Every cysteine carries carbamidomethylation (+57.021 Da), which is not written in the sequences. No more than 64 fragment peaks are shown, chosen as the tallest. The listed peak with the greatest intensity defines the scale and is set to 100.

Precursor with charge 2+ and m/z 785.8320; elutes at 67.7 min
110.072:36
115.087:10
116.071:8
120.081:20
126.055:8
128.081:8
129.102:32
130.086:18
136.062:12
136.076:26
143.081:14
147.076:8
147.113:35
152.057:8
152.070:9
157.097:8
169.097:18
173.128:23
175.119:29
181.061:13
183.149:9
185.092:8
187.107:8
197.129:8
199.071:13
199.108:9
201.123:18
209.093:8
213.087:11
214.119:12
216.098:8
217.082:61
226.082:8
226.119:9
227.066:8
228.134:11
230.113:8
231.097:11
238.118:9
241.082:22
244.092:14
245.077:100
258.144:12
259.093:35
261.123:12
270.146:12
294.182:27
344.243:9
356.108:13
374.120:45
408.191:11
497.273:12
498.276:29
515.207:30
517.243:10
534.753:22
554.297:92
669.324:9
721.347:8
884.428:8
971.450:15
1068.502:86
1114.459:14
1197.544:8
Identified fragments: {"245.077": "b2", "554.297": "y4", "1068.502": "y9", "217.082": "a2", "374.120": "b3", "259.093": "int(EE)", "147.113": "y1", "129.102": "y1-H2O", "515.207": "int(PSSQD)", "294.182": "y2", "136.076": "immonium Y", "534.753": "y9^2", "241.082": "int(EE-H2O)", "120.081": "immonium F", "130.086": "y1-NH3", "971.450": "y8", "244.092": "int(QD)", "356.108": "b3-H2O", "261.123": "int(PY)", "213.087": "int(DP)", "408.191": "int(PYF)", "231.097": "int(EE-CO)", "669.324": "y5", "185.092": "int(PS)", "227.066": "b2-H2O", "157.097": "int(PS-CO)", "216.098": "int(SQ)", "1197.544": "y10"}
First choice: DEEEPSSQDPYFK (almost certain)
Modifications: none; Precursor error: +1.5 ppm; Backbone bonds with an ion: 8 of 12; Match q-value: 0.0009; Source protein: Amyloid-beta-like protein (apl-1, Q10651); Location: 234-246; Organism: Caenorhabditis elegans; Neutral mass: 1569.649 Da

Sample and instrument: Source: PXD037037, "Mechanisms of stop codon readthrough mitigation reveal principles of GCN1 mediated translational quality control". Species in the dataset: Caenorhabditis elegans and Homo sapiens. Digestion was done with trypsin. Mass spectrometer: Q Exactive HF. Fragmentation method: HCD.